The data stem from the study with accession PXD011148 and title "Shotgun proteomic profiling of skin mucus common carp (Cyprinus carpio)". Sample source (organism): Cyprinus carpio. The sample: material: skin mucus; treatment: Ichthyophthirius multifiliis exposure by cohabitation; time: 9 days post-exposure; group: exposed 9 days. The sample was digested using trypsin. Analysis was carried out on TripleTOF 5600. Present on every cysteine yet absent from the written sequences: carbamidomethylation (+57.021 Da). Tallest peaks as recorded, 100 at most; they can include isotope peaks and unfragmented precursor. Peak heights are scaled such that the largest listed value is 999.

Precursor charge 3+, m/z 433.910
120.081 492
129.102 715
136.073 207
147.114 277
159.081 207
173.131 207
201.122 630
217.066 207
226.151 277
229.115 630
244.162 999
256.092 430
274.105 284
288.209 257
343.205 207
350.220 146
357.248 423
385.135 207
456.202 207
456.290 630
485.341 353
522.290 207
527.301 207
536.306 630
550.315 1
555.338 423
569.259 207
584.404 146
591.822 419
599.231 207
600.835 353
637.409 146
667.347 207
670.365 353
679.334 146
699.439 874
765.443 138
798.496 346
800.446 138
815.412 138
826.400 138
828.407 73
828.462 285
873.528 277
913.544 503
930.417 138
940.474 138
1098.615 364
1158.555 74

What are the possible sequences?
VEGTDVDVKIPK
Confidence in the match: 0.99

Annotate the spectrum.
- y1-H2O, 129.102
- y1, 147.114
- a2, 201.122
- b2, 229.115
- y2, 244.162
- y6 2+, 350.220
- y3, 357.248
- y4, 485.341
- y10-H2O 2+, 527.301
- y10 2+, 536.306
- y5, 584.404
- y11-H2O 2+, 591.822
- y11 2+, 600.835
- y6, 699.439
- y7, 798.496
- y8, 913.544